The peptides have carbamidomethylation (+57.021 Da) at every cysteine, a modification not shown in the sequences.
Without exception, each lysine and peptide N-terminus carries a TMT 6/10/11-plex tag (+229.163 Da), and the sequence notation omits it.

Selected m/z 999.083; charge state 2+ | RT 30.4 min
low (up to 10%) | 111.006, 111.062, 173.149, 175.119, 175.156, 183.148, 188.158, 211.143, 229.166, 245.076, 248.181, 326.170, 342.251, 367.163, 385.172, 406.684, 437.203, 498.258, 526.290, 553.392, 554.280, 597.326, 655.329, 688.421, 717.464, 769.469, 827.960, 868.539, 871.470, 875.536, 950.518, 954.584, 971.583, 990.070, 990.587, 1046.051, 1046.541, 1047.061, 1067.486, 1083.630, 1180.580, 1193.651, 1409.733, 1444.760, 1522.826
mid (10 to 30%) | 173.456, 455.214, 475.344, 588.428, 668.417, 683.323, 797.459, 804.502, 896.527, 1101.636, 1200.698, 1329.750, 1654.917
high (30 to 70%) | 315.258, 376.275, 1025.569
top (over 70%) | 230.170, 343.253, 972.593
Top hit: IPLDEVEPASEIVK, probability 99%
PTMs: only the fixed ones | Chemical formula: C85[13C]8H155N17[15N]2O28 | Theoretical neutral mass: 1996.1498 Da | Intensity explained: 86% | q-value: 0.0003 | Order not shown by the fragments: P2-L3
Interpreted peaks:
  183.148 internal-PL-CO
  211.143 internal-PL
  230.170 tag ion
  245.076 internal-DE
  315.258 a1
  326.170 internal-PLD
  343.253 b1
  376.275 y1
  385.172 internal-EPAS
  455.214 internal-PLDE
  475.344 y2
  498.258 internal-PASEI
  553.392 b3
  554.280 internal-PLDEV
  588.428 y3
  597.326 internal-PASEIV
  668.417 b4
  683.323 internal-PLDEVE
  717.464 y4
  769.469 a5
  797.459 b5
  804.502 y5
  827.960 y13++
  875.536 y6
  896.527 b6
  954.584 y7-H2O
  972.593 y7
  990.070 p-H2O++
  1025.569 b7
  1083.630 y8-H2O
  1101.636 y8
  1193.651 b9
  1200.698 y9
  1329.750 y10
  1409.733 b11
  1444.760 y11
  1522.826 b12
  1654.917 y13

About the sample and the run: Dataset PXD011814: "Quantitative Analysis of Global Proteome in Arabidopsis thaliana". Derived from Arabidopsis thaliana. Quantitative proteomics of Arabidopsis thaliana seedlings comparing the gr1 mutant with wild type. Samples were TMT 6-plex labelled, pooled and fractionated by high pH reverse-phase HPLC, so each run is one fraction of the mixed sample. Conditions of this sample: material: seedling. The enzyme used for digestion was trypsin. Fragment spectra were generated by HCD and measured on Q Exactive.